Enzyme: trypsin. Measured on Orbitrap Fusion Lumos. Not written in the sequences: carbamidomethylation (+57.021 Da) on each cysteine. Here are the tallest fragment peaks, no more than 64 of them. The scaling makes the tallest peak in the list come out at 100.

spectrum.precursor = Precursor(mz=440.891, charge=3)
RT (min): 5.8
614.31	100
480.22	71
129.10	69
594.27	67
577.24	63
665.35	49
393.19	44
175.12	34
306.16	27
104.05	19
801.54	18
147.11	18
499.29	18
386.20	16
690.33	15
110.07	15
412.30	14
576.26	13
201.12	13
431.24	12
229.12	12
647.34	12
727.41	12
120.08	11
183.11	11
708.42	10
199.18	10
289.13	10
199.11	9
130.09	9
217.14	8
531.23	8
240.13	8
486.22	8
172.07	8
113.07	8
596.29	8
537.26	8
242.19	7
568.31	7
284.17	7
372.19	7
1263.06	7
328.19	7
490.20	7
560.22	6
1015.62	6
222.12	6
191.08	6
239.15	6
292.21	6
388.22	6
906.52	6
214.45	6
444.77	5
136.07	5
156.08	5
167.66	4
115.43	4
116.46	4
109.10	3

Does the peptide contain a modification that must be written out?
Negative.

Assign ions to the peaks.
175.12 [y1], 306.16 [y2], 393.19 [y3], 480.22 [y4], 594.27 [y5], 386.20 [b3], 499.29 [b4], 614.31 [b5], 727.41 [b6], 289.13 [y2-NH3], 576.26 [y5-H2O], 577.24 [y5-NH3], 690.33 [y6-NH3], 239.15 [b2-H2O], 240.13 [b2-NH3], 120.08 [b2-H2O^2], 201.12 [LD-CO internal], 229.12 [LD internal], 486.22 [QELD internal], 104.05 [Imm-M]

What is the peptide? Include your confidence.
* KQELDLNSSMR (high, 99%)